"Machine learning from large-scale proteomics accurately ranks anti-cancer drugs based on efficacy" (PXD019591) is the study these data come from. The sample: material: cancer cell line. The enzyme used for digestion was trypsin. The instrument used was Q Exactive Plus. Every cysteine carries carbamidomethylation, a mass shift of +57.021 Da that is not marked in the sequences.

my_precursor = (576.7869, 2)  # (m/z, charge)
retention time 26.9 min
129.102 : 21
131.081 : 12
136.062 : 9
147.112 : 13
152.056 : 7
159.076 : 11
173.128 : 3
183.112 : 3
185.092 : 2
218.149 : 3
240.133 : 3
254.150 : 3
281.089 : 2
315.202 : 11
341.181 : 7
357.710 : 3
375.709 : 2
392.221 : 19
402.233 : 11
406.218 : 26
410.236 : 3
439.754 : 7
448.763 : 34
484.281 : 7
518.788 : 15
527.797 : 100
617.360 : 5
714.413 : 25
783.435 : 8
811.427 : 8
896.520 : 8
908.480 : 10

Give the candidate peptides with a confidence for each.
SALS(ph)PSKSPAK
Chance of being right: 0.99

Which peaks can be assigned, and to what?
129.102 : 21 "y1-H2O"
131.081 : 12 "a2"
136.062 : 9 "n/a"
147.112 : 13 "y1"
152.056 : 7 "n/a"
159.076 : 11 "b2"
173.128 : 3 "n/a"
183.112 : 3 "n/a"
185.092 : 2 "internal PS"
218.149 : 3 "y2"
240.133 : 3 "n/a"
254.150 : 3 "b3-H2O"
281.089 : 2 "internal LS(ph)"
315.202 : 11 "y3"
341.181 : 7 "b4-H3PO4"
357.710 : 3 "y7++"
375.709 : 2 "n/a"
392.221 : 19 "y8-H3PO4++"
402.233 : 11 "y4"
406.218 : 26 "n/a"
410.236 : 3 "n/a"
439.754 : 7 "n/a"
448.763 : 34 "y9-H3PO4++"
484.281 : 7 "y10-H3PO4++"
518.788 : 15 "n/a"
527.797 : 100 "prec-H3PO4++"
617.360 : 5 "y6"
714.413 : 25 "y7"
783.435 : 8 "y8-H3PO4"
811.427 : 8 "n/a"
896.520 : 8 "y9-H3PO4"
908.480 : 10 "b10-H3PO4"

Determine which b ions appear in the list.
b2.

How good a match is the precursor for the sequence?
Theoretical m/z = 576.7867, thus error = +0.4 ppm.

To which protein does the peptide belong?
RanBP2-like and GRIP domain-containing protein 4 (RGPD4, Q7Z3J3), residues 1298 to 1308 (not unique: other genes encoding it, 1).

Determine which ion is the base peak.
m/z 527.797 is labelled prec-H3PO4++, which refers to the whole peptide after loss of phosphoric acid.